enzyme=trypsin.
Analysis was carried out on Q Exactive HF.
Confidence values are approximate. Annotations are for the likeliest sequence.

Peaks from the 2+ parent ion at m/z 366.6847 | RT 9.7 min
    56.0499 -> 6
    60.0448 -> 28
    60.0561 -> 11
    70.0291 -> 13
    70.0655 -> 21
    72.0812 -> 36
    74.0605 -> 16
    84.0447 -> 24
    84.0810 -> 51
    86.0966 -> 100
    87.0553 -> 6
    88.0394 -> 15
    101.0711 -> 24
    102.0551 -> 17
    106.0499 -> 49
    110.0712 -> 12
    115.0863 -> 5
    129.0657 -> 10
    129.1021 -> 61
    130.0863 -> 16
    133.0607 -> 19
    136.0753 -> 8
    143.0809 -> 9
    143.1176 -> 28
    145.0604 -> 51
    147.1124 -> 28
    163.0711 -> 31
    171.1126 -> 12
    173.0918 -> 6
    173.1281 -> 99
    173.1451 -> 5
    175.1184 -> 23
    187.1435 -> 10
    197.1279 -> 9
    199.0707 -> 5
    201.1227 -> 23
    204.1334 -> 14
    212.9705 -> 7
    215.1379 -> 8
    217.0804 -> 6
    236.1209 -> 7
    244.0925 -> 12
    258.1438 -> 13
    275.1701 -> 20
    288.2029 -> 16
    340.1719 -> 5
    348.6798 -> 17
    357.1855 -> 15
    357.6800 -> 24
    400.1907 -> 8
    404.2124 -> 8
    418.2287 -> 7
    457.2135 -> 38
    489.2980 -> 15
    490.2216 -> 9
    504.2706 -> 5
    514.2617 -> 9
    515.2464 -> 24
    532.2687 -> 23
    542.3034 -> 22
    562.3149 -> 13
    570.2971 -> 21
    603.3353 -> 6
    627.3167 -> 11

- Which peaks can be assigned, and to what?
  106.0499 (y1 +S) | 163.0711 (y2 +G) | 400.1907 (b3 +RQD) | 457.2135 (b4 +G) | 570.2971 (b5 +L) | 627.3167 (b6 +G) | 88.0394 (y1-H2O) | 145.0604 (y2-H2O) | 258.1438 (y3-H2O) | 542.3034 (a5) | 357.6800 (prec-H2O++) | 60.0448 (immonium S) | 84.0447 (immonium Q-NH3) | 86.0966 (immonium L/I) | 101.0711 (immonium Q)

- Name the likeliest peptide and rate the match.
  RQDGLGS
Estimated probability: 0.95

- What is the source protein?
  Cytosolic arginine sensor for mTORC1 subunit 1 (CASTOR1, Q0V8A3), residues 323 to 329.

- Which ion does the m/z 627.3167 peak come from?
  mz=627.3167; ion=b6; description=the first 6 residues (RQDGLG), charge 1+

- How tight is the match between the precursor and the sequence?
  m/z calculated: 366.6854. Resulting error: -1.9 ppm.